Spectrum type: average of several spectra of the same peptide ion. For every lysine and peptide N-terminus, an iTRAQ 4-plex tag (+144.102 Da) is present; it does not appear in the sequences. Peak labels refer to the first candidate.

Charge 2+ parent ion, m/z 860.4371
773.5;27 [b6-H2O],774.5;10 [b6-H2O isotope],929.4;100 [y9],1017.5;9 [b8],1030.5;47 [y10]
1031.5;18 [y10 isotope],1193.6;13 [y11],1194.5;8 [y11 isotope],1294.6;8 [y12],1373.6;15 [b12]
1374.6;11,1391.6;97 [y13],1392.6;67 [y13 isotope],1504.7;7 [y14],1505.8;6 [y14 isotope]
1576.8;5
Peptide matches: {"ALPTYTPESPGDATR": "almost certain, 99%"}
Formula: C72[13C]3H118N19[15N]O26
Calculated monoisotopic mass: 1718.8597 Da
Intensity explained: 96%
Bond coverage: 8 of 14
Protein's organism: Arabidopsis thaliana
Residues whose order the peaks leave open: P7-E8, S9-D12, A13-R15

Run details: The specimen is from Arabidopsis thaliana. Method used for fragmentation: CID. MS2 resolution: low (0.5 m/z tolerance).